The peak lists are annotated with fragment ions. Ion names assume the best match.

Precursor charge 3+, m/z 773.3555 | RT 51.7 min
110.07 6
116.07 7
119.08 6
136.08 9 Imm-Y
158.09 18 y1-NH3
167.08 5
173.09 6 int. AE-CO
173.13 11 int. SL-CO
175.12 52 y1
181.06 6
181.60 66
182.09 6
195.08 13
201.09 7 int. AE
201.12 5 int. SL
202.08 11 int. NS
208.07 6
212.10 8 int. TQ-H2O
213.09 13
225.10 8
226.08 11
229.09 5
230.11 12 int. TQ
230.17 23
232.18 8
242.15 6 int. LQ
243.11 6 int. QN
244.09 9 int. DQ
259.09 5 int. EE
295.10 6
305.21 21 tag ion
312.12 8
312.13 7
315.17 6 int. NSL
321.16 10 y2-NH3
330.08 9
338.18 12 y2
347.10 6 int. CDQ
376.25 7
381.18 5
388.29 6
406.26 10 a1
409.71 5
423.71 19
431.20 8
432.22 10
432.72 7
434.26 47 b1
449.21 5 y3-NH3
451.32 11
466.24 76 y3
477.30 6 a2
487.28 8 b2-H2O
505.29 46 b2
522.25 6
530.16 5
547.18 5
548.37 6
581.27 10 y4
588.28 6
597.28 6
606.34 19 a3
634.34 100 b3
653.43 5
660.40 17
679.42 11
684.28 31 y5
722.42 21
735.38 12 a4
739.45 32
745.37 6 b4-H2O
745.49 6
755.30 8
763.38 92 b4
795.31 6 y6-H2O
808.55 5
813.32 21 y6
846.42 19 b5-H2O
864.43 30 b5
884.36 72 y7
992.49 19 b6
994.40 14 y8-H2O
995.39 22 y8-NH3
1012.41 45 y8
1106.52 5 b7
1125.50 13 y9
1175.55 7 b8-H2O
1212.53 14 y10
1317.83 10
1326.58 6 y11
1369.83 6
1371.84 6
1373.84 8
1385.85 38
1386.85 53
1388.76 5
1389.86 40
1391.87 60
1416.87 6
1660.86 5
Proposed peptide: (tmtpro)-EAEETQNSLQAECDQYR (confidence 99%)
Mods: a TMTpro tag on the N-terminus; Calculated monoisotopic mass: 2317.0453 Da; Intensity explained: 59%; Bond coverage: 16 of 16; Protein: Ribosome-binding protein 1 (Rrbp1, Q99PL5); Stretches of unproven order: none

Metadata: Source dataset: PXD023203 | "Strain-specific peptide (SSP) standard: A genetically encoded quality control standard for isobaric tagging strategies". The biological material was derived from Mus musculus. A TMTpro 16-plex reference sample built from liver proteomes of eight genetically divergent mouse strains serves as a standard to measure reporter-ion interference, using peptides carrying strain-specific missense variants. The same mixed standard was injected in triplicate with three acquisition methods (high-resolution MS2, SPS-MS3, real-time-search MS3), each with and without FAIMS ion mobility. Conditions of this sample: material: liver; mixed channels: liver from 8 mouse strains (129S1/SvImJ, A/J, C57BL/6J, CAST/EiJ, NOD/ShiLtJ, NZO/HlLtJ, PWK/PhJ, WSB/EiJ). Digestion enzyme: trypsin. Fragmentation was carried out by HCD, with Orbitrap Eclipse as the instrument.